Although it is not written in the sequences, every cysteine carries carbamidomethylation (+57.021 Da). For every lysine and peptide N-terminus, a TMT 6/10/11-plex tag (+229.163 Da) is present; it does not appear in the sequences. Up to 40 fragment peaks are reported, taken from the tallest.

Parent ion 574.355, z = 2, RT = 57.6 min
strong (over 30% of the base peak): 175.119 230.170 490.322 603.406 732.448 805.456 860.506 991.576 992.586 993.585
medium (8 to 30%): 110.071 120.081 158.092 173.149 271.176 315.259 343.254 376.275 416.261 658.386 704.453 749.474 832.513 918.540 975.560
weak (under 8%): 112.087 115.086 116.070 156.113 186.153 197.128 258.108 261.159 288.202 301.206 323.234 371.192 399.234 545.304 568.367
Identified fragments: 112.09 = immonium R-NH3, 120.08 = immonium F, 158.09 = y1-NH3, 175.12 = y1, 230.17 = cleaved tag, 258.11 = internal EQ, 261.16 = internal FL, 271.18 = y2-NH3, 288.20 = y2, 315.26 = a1, 343.25 = b1, 371.19 = internal LEQ, 399.23 = y3-NH3, 416.26 = y3, 490.32 = b2, 545.30 = y4, 603.41 = b3, 658.39 = y5, 704.45 = a4, 732.45 = b4, 805.46 = y6, 832.51 = a5, 860.51 = b5
Top candidate: LFLEQIR, very strong
Modified residues: only the fixed ones | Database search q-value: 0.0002 | Order not fixed by the main ion series: none

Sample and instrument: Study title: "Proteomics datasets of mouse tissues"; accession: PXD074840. The sample was sourced from Mus musculus. Sample details: strain: C57BL/6N; sex: male and female mixed in TMT set. Enzyme used for proteolysis: trypsin. How were the spectra acquired? On Orbitrap Exploris 240, using HCD.